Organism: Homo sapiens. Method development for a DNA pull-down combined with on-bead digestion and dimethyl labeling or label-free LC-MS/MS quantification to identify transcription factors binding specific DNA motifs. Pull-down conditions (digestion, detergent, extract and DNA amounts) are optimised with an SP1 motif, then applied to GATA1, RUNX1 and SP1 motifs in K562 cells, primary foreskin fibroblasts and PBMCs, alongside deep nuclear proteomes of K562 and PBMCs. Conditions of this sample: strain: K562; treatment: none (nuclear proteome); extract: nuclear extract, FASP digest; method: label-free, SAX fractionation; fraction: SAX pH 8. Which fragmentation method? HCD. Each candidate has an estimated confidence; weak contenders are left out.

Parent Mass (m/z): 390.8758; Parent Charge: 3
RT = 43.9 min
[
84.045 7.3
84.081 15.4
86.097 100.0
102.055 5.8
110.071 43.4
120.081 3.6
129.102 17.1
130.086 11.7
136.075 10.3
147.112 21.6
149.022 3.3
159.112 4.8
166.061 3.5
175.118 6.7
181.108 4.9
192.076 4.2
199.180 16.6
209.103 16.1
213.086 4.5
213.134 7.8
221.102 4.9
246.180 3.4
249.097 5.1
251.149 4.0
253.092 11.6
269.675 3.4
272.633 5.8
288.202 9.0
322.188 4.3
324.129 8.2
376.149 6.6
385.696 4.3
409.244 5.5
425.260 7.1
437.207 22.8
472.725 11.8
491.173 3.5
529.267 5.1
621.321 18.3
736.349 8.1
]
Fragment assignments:
y1	147.112
y2	246.180
y3	409.244
y5	621.321
y6	736.349
y7(2+)	437.207
y8(2+)	472.725
y9(2+)	529.267
y1-H2O	129.102
y1-NH3	130.086
a2	199.180
AH-CO internal	181.108
AH internal	209.103
DP internal	213.086
HD internal	253.092
LAH internal	322.188
AHD internal	324.129
PDY internal	376.149
DPDY internal	491.173
immonium K-NH3	84.081
immonium L/I	86.097
immonium H	110.071
immonium Y	136.075
Assignment: LLAHDPDYVK (99%)
Modified residues: none
Elemental formula: C54H83N13O16
Theoretical neutral mass: 1169.6081 Da
Mass error: -2.1 ppm
Explained intensity: 80%
Protein match: Sister chromatid cohesion protein PDS5 homolog B (PDS5B, Q9NTI5)
Location: 998-1007
Taxon: Homo sapiens
Order taken from the database: P6-D7